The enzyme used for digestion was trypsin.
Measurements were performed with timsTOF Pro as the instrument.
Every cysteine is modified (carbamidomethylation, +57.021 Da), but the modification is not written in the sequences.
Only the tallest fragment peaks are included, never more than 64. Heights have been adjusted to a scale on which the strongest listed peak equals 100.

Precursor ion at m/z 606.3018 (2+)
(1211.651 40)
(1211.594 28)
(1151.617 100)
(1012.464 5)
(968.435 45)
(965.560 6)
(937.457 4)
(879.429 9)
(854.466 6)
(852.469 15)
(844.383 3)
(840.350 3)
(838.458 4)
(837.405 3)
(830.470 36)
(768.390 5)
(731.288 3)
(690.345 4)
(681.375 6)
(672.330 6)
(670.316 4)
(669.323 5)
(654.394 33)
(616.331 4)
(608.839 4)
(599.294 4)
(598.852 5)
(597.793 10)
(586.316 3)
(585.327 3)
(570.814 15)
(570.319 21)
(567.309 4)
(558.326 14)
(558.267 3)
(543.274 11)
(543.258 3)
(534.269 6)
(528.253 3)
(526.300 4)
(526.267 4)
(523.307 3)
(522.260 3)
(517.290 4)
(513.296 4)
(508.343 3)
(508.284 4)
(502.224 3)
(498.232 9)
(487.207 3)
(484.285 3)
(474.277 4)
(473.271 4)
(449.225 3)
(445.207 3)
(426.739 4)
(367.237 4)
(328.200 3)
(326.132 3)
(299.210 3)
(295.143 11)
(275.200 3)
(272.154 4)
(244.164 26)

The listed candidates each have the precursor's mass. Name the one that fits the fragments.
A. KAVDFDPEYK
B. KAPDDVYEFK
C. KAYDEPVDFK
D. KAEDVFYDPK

The answer is KAEDVFYDPK, option D. Matched b and y fragment ions: 2 for A, 1 for B, 2 for C and 8 for D.

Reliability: 99%
Matched peaks:
y2+	244.164
y4+	522.260
y5+	669.323
y6+	768.390
y8+	1012.464
b5+	543.274
b6+	690.345
b8+	968.435
b6-H2O+	672.330
parent-NH3++	597.793
parent+	1211.594